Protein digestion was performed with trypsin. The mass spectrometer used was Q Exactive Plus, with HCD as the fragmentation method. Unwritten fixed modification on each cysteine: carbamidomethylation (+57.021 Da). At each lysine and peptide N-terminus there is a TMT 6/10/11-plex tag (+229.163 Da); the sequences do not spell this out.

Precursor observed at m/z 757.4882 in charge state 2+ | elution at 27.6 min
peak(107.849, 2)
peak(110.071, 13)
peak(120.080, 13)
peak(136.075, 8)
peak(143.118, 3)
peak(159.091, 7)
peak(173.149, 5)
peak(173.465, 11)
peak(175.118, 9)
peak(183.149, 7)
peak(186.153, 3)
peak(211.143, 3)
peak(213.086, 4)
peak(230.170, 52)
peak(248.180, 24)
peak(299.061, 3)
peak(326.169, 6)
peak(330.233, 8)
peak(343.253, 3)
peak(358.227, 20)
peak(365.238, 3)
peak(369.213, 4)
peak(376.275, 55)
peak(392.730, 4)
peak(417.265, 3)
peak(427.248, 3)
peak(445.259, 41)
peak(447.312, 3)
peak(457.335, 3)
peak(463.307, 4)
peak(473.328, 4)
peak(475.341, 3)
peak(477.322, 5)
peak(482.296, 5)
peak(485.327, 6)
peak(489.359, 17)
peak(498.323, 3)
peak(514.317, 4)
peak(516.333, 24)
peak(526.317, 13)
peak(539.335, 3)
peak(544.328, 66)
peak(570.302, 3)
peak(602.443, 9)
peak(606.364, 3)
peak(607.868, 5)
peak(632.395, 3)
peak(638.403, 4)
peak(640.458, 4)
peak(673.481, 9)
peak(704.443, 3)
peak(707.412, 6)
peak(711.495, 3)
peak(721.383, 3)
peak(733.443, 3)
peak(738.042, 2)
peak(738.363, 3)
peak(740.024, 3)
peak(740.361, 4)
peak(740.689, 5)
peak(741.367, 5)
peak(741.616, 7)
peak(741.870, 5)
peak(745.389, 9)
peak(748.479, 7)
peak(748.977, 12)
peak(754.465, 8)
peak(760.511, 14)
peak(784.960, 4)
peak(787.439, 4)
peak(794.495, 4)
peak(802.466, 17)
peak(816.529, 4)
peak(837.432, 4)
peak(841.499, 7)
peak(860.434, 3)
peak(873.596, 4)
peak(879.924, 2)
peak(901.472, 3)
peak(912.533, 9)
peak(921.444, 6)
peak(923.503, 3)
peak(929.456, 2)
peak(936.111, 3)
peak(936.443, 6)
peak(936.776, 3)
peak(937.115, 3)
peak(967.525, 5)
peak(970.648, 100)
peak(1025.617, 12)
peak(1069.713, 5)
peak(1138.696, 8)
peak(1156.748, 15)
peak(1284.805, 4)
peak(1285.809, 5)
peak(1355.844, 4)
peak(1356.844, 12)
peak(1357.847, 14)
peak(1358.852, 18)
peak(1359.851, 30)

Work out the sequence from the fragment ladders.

The uncharged mass of the precursor at m/z 757.4882 (2+) is 1512.962 Da.

y ions: C-terminus first, starting mass water plus a proton (19.018):
y1 376.275: +357.257 = K(+229.16)
y2 489.359: +113.084 = L/I
y3 602.443: +113.084 = L/I
y4 673.481: +71.038 = A
y5 760.511: +87.030 = S
y6 873.596: +113.085 = L/I
y7 970.648: +97.052 = P
y8 1069.713: +99.065 = V
y9 1156.748: +87.035 = S
From: last y ion; to: whole peptide (MH+); difference: 357.22 = Q with the terminal +229.16

We read the b series from the N-terminus, starting from a proton (1.007):
b1 358.227: +357.220 = Q with the terminal +229.16
b2 445.259: +87.032 = S
b3 544.328: +99.069 = V
b5 754.465: +210.137 = maybe L/I + P; order not shown
b6 841.499: +87.034 = S
b7 912.533: +71.034 = A
b8 1025.617: +113.084 = L/I
b9 1138.696: +113.079 = L/I
Last b ion to MH+ minus water: 357.26 = K(+229.16)

matched_peptide = QSVPLSALIK; calculated_mass = 1512.965 Da. The steps do not tell L from I, so the letters chosen there are not shown by the ladders.

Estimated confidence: 99%
Ions assigned:
183.149: PL-CO internal
211.143: PL internal
230.170: cleaved tag
330.233: a1
358.227: b1
369.213: PLSA internal
376.275: y1
417.265: a2
427.248: b2-H2O
445.259: b2
482.296: PLSAL internal
489.359: y2
516.333: a3
526.317: b3-H2O
544.328: b3
602.443: y3
673.481: y4
748.479: precursor-H2O++
748.977: precursor-NH3++
754.465: b5
760.511: y5
841.499: b6
873.596: y6
912.533: b7
970.648: y7
1025.617: b8
1069.713: y8
1138.696: b9
1156.748: y9